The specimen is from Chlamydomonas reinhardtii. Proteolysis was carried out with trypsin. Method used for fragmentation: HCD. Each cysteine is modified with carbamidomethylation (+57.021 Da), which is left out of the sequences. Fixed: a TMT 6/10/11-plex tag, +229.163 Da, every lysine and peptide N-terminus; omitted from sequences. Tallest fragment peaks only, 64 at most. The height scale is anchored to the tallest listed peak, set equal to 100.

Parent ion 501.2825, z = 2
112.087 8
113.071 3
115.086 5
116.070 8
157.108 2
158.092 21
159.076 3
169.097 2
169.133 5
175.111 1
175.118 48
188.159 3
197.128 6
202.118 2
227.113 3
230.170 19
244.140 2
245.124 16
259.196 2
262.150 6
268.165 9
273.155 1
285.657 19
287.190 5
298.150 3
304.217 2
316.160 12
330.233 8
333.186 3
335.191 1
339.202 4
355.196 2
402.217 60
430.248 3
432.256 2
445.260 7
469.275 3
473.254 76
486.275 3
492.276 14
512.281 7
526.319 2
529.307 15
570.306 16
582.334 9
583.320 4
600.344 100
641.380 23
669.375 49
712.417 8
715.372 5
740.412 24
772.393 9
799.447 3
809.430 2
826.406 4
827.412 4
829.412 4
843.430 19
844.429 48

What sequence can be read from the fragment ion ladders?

At charge 2+, a precursor m/z of 501.2825 gives a neutral mass of 1000.550 Da.

y ladder (C-terminus first), start = water + proton (19.018):
y1 175.118: +156.100 = R
y2 262.150: +87.032 = S
y3 333.186: +71.036 = A
y4 432.256: +99.070 = V
y5 529.307: +97.051 = P
y6 600.344: +71.037 = A
y7 715.372: +115.028 = D
Last y ion to whole peptide (MH+): 286.19 = G with the terminal +229.16

b ladder (N-terminus first), start = proton (1.007):
b1 287.190: +286.183 = G with the terminal +229.16
b2 402.217: +115.027 = D
b3 473.254: +71.037 = A
b4 570.306: +97.052 = P
b5 669.375: +99.069 = V
b6 740.412: +71.037 = A
The gap from the last b ion to the whole peptide (MH+, less water) is 243.14, which corresponds to a gap (could be R + S, in either order)

Peptide: GDAPVASR | calculated mass: 1000.550 Da.

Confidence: confident
Peak identities: imm R-NH3 (112.09); y1-H2O (157.11); y1-NH3 (158.09); AS internal (159.08); AP internal (169.10); PV-CO internal (169.13); y1 (175.12); PV internal (197.13); whole tag (230.17); y2-H2O (244.14); y2-NH3 (245.12); a1 (259.20); y2 (262.15); APV internal (268.17); b1 (287.19); y3-NH3 (316.16); y3 (333.19); APVA internal (339.20); PVAS internal (355.20); b2 (402.22); y4 (432.26); a3 (445.26); b3 (473.25); precursor-H2O^2 (492.28); y5-NH3 (512.28); y5 (529.31); b4 (570.31); y6-H2O (582.33); y6-NH3 (583.32); y6 (600.34); a5 (641.38); b5 (669.38); a6 (712.42); y7 (715.37); b6 (740.41); b7-H2O (809.43)